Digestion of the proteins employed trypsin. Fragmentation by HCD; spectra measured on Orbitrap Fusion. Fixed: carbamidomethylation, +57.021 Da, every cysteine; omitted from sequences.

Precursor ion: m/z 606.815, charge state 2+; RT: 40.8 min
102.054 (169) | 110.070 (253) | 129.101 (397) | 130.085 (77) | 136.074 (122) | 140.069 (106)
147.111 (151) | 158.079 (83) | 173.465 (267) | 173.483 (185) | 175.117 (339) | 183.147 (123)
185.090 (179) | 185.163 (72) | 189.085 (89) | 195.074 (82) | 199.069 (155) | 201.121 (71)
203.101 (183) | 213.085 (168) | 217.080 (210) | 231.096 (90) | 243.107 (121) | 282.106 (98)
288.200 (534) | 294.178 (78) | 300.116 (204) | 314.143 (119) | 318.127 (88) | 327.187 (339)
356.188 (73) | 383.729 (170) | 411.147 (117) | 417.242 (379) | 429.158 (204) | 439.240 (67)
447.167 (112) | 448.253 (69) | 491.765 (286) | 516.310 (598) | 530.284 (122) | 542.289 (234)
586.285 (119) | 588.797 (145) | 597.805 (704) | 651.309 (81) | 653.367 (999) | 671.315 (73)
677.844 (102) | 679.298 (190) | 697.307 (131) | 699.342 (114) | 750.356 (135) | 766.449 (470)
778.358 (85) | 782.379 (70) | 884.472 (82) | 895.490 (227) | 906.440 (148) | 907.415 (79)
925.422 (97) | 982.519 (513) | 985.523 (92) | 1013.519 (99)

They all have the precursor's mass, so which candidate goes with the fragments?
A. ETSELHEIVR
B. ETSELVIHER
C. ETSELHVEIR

The answer is ETSELHVEIR, option C. Matched b and y ion counts: 15 for A, 13 for B and 18 for C.

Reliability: 0.99
Annotated peaks:
mz,ion
102.054,a(1)+
110.070,immonium H
175.117,y(1)+
189.085,TS internal
199.069,SE-H2O internal
203.101,a(2)+
213.085,b(2)-H2O+
217.080,SE internal
231.096,b(2)+
288.200,y(2)+
300.116,b(3)-H2O+
318.127,b(3)+
327.187,y(5)++
383.729,y(6)++
417.242,y(3)+
429.158,b(4)-H2O+
439.240,y(7)-H2O++
447.167,b(4)+
448.253,y(7)++
491.765,y(8)++
516.310,y(4)+
542.289,y(9)++
597.805,p-H2O++
653.367,y(5)+
679.298,b(6)-H2O+
697.307,b(6)+
766.449,y(6)+
778.358,b(7)-H2O+
895.490,y(7)+
907.415,b(8)-H2O+
925.422,b(8)+
982.519,y(8)+